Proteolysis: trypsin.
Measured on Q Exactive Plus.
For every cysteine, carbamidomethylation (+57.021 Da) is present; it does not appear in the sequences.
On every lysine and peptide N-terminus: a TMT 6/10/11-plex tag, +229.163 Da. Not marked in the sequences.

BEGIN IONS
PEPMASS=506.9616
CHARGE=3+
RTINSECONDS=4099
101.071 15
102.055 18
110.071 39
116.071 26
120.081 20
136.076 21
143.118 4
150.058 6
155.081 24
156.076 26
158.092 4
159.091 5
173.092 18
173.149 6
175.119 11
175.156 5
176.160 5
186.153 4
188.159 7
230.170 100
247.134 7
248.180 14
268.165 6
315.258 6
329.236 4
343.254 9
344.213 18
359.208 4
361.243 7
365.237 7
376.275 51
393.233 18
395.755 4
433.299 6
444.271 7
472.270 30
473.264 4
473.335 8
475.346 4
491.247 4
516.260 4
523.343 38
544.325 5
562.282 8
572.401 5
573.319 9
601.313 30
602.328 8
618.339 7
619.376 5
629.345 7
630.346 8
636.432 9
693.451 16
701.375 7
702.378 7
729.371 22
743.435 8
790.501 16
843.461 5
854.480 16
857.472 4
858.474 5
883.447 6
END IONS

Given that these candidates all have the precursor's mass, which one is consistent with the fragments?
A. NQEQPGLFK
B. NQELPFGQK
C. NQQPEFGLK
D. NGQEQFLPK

A, i.e. NQEQPGLFK. The matched b and y ions number 11 for A, 4 for B, 4 for C and 3 for D.

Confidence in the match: high, 99%
Interpreted peaks: 376.275 (y1), 523.343 (y2), 636.432 (y3), 693.451 (y4), 790.501 (y5), 395.755 (y5^2+), 344.213 (b1), 472.270 (b2), 601.313 (b3), 729.371 (b4), 883.447 (b6), 444.271 (a2), 573.319 (a3), 701.375 (a4), 268.165 (int PGL), 101.071 (immonium Q), 102.055 (immonium E), 120.081 (immonium F), 230.170 (intact tag)